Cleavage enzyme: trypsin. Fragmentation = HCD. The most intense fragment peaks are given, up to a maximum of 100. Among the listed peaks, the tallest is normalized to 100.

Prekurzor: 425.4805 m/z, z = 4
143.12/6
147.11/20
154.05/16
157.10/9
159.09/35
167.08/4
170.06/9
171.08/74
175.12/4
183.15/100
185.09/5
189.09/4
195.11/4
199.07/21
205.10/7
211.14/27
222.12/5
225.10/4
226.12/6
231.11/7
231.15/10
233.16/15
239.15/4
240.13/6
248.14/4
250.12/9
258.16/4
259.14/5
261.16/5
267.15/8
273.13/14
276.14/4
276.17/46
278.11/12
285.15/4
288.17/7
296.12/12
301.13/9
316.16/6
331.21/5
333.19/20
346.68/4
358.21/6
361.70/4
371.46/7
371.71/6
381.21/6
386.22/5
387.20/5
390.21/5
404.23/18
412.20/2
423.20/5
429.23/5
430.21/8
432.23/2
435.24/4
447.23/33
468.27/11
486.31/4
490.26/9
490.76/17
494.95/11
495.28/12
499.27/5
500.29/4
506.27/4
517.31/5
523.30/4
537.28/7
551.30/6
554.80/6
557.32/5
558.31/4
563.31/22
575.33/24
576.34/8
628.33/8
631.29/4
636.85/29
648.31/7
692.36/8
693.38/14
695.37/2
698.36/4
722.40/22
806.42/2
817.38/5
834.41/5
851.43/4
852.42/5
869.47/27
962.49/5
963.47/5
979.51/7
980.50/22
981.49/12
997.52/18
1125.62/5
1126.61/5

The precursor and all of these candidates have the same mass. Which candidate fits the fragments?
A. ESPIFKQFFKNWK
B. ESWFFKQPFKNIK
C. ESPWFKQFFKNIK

A - ESPIFKQFFKNWK. b and y ions that find a matching peak: 16 for A, 2 for B and 3 for C.

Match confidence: secure
Matched peaks: y1+ = 147.11, imm W = 159.09, a2+ = 189.09, b2-H2O+ = 199.07, y4++ = 288.17, b3-H2O+ = 296.12, y2-NH3+ = 316.16, y2+ = 333.19, internal-PIF = 358.21, y5++ = 361.70, y11++++ = 371.46, y11++++ iso1 = 371.71, internal-FKN = 390.21, internal-FKQ = 404.23, internal-QFF = 423.20, y3-H2O+ = 429.23, y3-NH3+ = 430.21, y6++ = 435.24, y3+ = 447.23, internal-PIFK = 486.31, y7-NH3++ = 490.76, y11+++ = 494.95, y11+++ iso1 = 495.28, y7++ = 499.27, internal-IFKQ = 517.31, internal-FFKN = 537.28, internal-FKQF = 551.30, y8-NH3++ = 554.80, y4-H2O+ = 557.32, y8++ = 563.31, y4+ = 575.33, y9-NH3++ = 628.33, y9++ = 636.85, y10++ = 693.38, y5+ = 722.40, y6+ = 869.47, y7-NH3+ = 980.50, y7+ = 997.52, y8+ = 1125.62